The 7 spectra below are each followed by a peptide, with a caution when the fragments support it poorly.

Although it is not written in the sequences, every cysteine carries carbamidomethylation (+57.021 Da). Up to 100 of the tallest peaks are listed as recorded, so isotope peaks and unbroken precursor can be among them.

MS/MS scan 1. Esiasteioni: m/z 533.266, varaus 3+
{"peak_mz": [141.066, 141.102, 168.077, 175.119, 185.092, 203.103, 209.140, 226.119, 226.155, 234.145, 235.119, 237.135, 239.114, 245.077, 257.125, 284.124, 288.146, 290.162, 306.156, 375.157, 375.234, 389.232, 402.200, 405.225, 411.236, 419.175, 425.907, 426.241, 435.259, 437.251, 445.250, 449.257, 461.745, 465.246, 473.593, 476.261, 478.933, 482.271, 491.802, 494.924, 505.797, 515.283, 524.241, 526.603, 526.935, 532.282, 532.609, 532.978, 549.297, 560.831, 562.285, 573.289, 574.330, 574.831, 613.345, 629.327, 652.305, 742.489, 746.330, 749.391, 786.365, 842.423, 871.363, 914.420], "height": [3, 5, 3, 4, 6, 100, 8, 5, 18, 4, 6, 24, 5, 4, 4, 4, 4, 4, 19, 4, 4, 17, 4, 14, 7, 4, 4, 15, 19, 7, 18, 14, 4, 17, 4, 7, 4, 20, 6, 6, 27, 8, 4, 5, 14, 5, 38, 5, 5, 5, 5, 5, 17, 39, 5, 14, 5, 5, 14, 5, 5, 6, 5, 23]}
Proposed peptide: APHVAYM[Oxidation]QPKANAPS
P(correct): 90%
Competing matches: -
Modified residues: oxidation on M7; Chemical formula: C70H108N20O21S; Order not shown by the fragments: A1-H3, Y6-M7, P9-A13, P14-S15
Peak assignments: 203.103 y2+, 914.420 b8+, 482.271 PKANA internal, 306.156 b3+, 405.225 b4+, 476.261 b5+, 411.236 PKAN internal, 185.092 y2-H2O+, 141.102 a2+, 786.365 b7+, 257.125 ANA internal, 288.146 b3-H2O+

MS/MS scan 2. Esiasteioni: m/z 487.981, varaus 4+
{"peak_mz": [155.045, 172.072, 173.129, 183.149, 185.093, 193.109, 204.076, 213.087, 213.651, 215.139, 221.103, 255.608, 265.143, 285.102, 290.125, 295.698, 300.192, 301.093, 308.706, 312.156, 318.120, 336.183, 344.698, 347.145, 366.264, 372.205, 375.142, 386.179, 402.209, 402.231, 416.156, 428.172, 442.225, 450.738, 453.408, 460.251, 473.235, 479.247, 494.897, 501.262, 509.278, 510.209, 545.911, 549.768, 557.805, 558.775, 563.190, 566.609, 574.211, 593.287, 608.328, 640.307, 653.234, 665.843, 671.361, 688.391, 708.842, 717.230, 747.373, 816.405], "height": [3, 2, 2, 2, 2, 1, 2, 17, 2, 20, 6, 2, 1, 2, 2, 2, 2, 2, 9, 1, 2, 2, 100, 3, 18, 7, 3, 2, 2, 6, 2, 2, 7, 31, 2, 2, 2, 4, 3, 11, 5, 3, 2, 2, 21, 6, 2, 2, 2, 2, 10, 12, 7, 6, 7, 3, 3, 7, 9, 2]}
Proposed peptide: GNM[Oxidation]HYDTPDIRRFDPV
P(correct): 90%
Competing matches: -
Modified residues: oxidation on M3; Chemical formula: C84H125N25O27S; Order not shown by the fragments: G1-N2, M3-H4, D9-D14, P15-V16
Peak assignments: 557.805 y9++, 215.139 y2+, 608.328 y10++, 747.373 y12++, 372.205 y9+++, 717.230 b6-NH3+, 665.843 y11++, 509.278 y8++, 155.045 b2-NH3+, 563.190 M[Oxidation]HYD internal, 172.072 b2+, 301.093 b3-H2O+, 416.156 HYD internal, 593.287 y14+++, 312.156 y3-H2O+

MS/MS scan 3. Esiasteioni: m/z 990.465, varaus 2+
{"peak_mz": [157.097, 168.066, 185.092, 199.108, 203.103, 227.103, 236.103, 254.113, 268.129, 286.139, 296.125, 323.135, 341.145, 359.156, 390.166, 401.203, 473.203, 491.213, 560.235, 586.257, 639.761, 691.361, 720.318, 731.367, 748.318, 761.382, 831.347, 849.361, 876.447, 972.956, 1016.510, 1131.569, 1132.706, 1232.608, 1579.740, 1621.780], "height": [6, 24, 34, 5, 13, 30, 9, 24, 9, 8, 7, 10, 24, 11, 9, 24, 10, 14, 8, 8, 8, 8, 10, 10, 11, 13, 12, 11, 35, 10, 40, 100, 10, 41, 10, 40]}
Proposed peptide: SPSSPEYTPASPKYSPTSP
P(correct): 90%
Competing matches: -
Modified residues: none; Chemical formula: C88H130N20O32; Order not shown by the fragments: S1-P2, P5-Y7, P9-S11, P12-S15, P16-T17, S18-P19
Peak assignments: 1131.569 y11+, 1232.608 y12+, 1016.510 y10-H2O+, 1621.780 y15+, 876.447 y8+, 185.092 b2+, 227.103 PE internal, 254.113 b3-H2O+, 401.203 y4+, 341.145 b4-H2O+, 491.213 PEYT internal, 761.382 y7-H2O+, 203.103 y2+, 831.347 b8-H2O+, 359.156 b4+, 748.318 b7+, 849.361 b8+, 1579.740 b15+, 720.318 a7+, 390.166 PEY internal, 286.139 y3-H2O+, 157.097 a2+, 199.108 TP internal

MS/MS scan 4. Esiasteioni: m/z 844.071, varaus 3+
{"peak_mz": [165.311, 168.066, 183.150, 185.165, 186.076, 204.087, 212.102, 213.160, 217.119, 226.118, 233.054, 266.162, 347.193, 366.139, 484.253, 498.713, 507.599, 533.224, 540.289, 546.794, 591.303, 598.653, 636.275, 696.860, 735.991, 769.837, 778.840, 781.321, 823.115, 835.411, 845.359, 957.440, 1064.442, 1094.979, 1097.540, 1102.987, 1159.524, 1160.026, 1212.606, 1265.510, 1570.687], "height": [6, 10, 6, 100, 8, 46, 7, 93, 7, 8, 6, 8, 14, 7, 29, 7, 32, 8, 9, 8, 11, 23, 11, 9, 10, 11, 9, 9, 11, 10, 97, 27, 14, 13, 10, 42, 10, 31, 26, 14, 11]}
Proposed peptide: IVLPNATHDYNTSFSNSNAHKAE
P(correct): 60%
Competing matches: other, probability 40%
Peak assignments: 185.165 a2+, 213.160 b2+, 1102.987 y20++, 484.253 y4+, 957.440 y9+, 347.193 y3+, 636.275 PNATHD internal, 1159.524 y21++, 266.162 HK internal, 212.102 PN internal

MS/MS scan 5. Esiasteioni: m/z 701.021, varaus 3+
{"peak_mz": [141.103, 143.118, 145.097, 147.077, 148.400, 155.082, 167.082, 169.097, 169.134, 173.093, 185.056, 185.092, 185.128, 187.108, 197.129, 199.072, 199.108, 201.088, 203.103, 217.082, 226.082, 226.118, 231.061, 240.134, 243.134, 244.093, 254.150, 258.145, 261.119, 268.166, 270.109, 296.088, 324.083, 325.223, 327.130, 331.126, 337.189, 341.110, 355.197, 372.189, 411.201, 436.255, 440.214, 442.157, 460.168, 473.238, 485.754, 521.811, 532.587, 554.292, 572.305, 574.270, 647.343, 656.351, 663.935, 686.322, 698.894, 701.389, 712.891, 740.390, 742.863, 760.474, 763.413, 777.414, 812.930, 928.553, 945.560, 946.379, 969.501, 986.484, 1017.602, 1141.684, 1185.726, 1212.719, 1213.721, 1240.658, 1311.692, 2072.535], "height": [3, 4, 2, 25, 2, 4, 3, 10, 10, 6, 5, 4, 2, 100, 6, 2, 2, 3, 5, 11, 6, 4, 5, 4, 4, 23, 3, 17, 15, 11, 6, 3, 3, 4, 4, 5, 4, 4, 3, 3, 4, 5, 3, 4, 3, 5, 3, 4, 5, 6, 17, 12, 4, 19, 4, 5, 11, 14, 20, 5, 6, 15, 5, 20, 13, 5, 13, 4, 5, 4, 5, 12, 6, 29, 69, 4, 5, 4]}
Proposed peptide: GADKTVKGPDGLTALEATDNQ
P(correct): 99%
Competing matches: -
Modified residues: none; Chemical formula: C87H145N25O35; Order not shown by the fragments: G1-D3, K7-D10, G11-T13, T18-D19
Peak assignments: 147.077 y1+, 244.093 b3+, 712.891 b15++, 777.414 b16++, 656.351 b14++, 572.305 b6+, 261.119 y2+, 812.930 b17++, 270.109 GPD internal, 554.292 b6-H2O+, 226.082 b3-H2O+, 473.238 b5+, 1311.692 b14+, 331.126 TDN internal, 969.501 b10+, 740.390 b8-NH3+, 1240.658 b13+, 647.343 b14-H2O++, 327.130 GPDG internal, 460.168 y4-NH3+, 372.189 b4+

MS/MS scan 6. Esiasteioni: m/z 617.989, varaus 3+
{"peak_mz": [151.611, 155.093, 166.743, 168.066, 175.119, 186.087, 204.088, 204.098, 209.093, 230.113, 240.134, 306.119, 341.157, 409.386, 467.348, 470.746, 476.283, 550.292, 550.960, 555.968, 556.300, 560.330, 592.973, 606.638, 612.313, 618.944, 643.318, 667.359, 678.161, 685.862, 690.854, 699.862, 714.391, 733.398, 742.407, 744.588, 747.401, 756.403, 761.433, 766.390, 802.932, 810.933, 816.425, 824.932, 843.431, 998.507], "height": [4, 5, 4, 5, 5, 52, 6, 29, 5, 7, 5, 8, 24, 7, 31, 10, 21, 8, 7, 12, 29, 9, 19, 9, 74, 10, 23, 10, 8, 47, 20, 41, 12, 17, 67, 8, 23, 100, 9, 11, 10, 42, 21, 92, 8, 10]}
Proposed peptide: EKEDRRYNPPIIHQG
P(correct): 90%
Competing matches: -
Modified residues: none; Chemical formula: C80H126N26O25; Order not shown by the fragments: E1-N8, Q14-G15
Peak assignments: 756.403 b12++, 824.932 b13++, 612.313 precursor-NH3+++, 186.087 y2-H2O+, 699.862 b11++, 204.098 y2+, 341.157 y3+, 643.318 b10++, 747.401 b12-H2O++, 816.425 b13-NH3++, 690.854 b11-H2O++, 667.359 y11-NH3++, 761.433 y7+, 240.134 b2-H2O+

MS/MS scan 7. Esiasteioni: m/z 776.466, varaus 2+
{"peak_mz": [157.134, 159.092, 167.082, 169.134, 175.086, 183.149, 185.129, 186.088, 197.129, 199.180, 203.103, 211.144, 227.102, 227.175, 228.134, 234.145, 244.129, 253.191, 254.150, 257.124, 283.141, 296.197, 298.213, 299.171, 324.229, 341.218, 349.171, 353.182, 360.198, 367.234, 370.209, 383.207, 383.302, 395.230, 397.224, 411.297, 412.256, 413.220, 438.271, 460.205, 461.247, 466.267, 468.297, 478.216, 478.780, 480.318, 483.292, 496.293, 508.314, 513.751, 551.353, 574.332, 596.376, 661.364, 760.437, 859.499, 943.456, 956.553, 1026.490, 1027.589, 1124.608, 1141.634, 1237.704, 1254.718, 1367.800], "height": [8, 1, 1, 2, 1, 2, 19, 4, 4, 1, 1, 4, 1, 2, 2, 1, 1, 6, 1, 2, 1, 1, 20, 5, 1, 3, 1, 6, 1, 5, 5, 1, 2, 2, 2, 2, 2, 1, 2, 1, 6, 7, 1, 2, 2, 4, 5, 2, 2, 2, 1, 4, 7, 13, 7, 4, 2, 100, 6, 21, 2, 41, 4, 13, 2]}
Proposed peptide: ALLLNAPVVSITQGR
P(correct): 99%
Competing matches: -
Modified residues: none; Chemical formula: C69H122N20O20; Order not shown by the fragments: A1-L2, Q13-R15
Peak assignments: 956.553 y9+, 1141.634 y11+, 1027.589 y10+, 298.213 b3+, 185.129 b2+, 661.364 y6+, 1254.718 y12+, 157.134 a2+, 760.437 y7+, 596.376 b6+, 461.247 y4+, 299.171 LNA internal, 367.234 APVV internal, 574.332 y5+, 859.499 y8+, 197.129 PV internal, 186.088 NA internal, 341.218 LLN internal, 228.134 LN internal, 169.134 PV-CO internal, 1124.608 y11-NH3+, 411.297 b4+, 478.780 y9++, 508.314 b5-NH3+, 383.302 a4+, 227.175 LL internal, 412.256 LLNA internal, 1367.800 y13+, 199.180 LL-CO internal, 296.197 PVV internal, 283.141 NAP internal, 360.198 y3+

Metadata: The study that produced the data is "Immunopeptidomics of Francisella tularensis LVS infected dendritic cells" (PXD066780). Which protease was used? None; the peptides were measured undigested. Instrument: Q Exactive.